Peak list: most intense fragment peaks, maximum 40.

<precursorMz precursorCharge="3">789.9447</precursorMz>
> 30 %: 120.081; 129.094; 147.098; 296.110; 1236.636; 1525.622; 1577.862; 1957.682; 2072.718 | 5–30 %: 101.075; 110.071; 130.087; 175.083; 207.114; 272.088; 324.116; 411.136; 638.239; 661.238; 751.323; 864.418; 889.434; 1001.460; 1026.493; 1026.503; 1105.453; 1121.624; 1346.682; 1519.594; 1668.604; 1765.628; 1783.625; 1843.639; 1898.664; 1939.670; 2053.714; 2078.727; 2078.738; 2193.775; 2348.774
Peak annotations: no ion series assigned
Proposed peptides: unknown

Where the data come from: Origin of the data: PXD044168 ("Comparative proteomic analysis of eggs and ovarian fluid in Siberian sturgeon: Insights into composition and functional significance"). In terms of species, the sample is from Acipenser baerii. Proteolysis was carried out with trypsin. Mass spectrometer used: Orbitrap Exploris 480.